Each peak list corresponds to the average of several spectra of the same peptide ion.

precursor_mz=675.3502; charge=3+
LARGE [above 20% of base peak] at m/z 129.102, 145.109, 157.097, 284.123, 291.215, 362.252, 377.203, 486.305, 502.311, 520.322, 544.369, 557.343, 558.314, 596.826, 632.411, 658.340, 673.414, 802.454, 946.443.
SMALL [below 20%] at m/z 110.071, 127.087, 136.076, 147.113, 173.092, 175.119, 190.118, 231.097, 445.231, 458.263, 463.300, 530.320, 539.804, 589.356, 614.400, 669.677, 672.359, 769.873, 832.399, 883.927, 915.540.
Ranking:
#1 [iTRAQ4plex]-LLDAC[Carbamidomethyl]DNYIEEPK[iTRAQ4plex]R: 99%
Elemental formula: C82[13C]6H142N22[15N]2O28S
Theoretical neutral mass: 2023.0288 Da
Share of listed intensity explained: 38%
Bonds covered: 10 of 13
Order taken from the database: L2-D3, C5-D6, P12-K13
Fragment assignments: 136.076 [imm. Y] | 145.109 [cleaved tag] | 175.119 [y1] | 486.305 [b3] | 539.804 [y7++] | 544.369 [y3] | 557.343 [b4] | 596.826 [y8++] | 669.677 [parent-NH3+++] | 673.414 [y4] | 769.873 [y11++] | 802.454 [y5] | 832.399 [b6] | 883.927 [y13++] | 915.540 [y6] | 946.443 [b7]

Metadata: Taxonomy: Plasmodium falciparum. Fragmentation method: HCD.